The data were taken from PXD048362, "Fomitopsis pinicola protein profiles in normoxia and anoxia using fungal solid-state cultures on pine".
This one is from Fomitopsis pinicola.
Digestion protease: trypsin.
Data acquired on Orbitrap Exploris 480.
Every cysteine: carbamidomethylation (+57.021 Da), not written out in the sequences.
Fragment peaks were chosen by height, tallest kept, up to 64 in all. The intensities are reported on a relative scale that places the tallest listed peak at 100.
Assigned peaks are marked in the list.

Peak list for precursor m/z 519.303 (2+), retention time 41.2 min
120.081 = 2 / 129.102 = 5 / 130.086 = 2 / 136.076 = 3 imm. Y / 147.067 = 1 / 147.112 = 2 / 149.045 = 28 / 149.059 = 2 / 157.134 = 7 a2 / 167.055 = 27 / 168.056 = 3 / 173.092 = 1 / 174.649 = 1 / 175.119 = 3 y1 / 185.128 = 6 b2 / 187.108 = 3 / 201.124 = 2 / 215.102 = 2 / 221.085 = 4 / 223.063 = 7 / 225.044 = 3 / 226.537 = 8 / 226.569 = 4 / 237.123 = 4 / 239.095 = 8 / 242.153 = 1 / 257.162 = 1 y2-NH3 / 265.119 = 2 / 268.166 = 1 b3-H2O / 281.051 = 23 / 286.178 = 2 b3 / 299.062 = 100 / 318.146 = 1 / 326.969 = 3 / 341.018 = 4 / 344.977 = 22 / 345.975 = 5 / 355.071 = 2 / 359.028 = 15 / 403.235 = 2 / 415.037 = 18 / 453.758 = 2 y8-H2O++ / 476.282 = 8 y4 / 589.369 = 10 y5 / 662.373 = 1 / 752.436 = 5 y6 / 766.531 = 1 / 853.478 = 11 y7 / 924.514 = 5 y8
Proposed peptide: LATYITTVR [99%]
Modified residues: none | Chemical formula: C47H80N12O14 | Intensity explained: 17% | Bond coverage: 6 of 8 | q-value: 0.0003 | From protein: Carrier domain-containing protein (FOMPIDRAFT_142780, S8E041) | Location: 622-630 | Order not fixed by the main ion series: T6-V8